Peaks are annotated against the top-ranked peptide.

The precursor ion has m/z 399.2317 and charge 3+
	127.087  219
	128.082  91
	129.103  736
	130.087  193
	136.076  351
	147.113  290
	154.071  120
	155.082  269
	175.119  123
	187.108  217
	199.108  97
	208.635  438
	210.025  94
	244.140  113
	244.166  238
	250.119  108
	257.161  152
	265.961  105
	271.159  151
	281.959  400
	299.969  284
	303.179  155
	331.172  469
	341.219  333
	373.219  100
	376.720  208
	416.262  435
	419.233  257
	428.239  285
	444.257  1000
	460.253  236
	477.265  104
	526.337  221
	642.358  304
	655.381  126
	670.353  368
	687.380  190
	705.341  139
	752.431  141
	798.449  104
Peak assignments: 127.087 (internal GP-CO), 129.103 (y1-H2O), 130.087 (y1-NH3), 147.113 (y1), 155.082 (internal GP), 244.140 (b2), 244.166 (y2), 271.159 (b5++), 303.179 (a3), 331.172 (b3), 341.219 (y3), 376.720 (y7++), 416.262 (a4), 419.233 (b8-H2O++), 428.239 (b8++), 444.257 (b4), 526.337 (y5), 642.358 (a6), 655.381 (y6), 670.353 (b6), 752.431 (y7), 798.449 (b7)
Likeliest peptide: SRSLPEKGPPK - secure, 99%
Modifications: none
Elemental formula: C52H90N16O16
Monoisotopic mass: 1194.6721 Da
Backbone bonds with an ion: 9 of 10
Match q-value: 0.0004

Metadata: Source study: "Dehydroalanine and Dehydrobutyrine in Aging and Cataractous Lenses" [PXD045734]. The sample was obtained from Homo sapiens. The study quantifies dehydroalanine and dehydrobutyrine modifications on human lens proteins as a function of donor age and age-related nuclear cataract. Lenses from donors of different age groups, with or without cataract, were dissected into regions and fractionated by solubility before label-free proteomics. Experimental condition: material: lens fiber cells; extract: urea-insoluble fraction. The protease here was trypsin. Note that the data were acquired on Q Exactive with HCD fragmentation.